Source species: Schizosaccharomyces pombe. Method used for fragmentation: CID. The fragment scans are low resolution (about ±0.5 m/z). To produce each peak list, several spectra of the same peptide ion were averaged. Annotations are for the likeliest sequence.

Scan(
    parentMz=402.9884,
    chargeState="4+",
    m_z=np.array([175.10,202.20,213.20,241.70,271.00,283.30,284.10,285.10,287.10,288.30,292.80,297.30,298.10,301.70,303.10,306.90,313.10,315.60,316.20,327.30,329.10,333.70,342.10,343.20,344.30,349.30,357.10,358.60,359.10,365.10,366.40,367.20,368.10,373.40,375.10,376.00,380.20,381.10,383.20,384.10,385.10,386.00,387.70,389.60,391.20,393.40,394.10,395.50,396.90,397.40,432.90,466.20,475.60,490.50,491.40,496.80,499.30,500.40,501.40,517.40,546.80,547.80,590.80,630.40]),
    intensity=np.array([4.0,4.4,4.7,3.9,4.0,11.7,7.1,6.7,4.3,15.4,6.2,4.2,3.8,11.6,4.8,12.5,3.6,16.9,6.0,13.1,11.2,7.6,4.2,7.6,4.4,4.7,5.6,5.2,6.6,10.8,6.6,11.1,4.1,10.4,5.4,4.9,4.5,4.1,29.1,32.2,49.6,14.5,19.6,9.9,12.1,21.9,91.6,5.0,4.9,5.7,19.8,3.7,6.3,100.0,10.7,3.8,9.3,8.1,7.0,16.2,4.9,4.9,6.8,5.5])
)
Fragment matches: y8^2 = 490.50 | y10^3 = 394.10 | y6^2 = 383.20 | y7^2 = 432.90 | b6^2 = 315.60 | b5 = 517.40 | y8^3 = 327.30 | b3 = 329.10 | b7^2 = 373.40 | b5-18 = 499.30 | b6 = 630.40 | a2 = 202.20 | y1 = 175.10
Candidates, best first:
1) KTVTSLDVVYSLKR (0.99)
Molecular formula: C72H125N19O22 | Calculated monoisotopic mass: 1607.9247 Da | Matched intensity: 43% | Protein: Histone H4 (hhf1, P09322) | Residues: 80-93 | Organism: Schizosaccharomyces pombe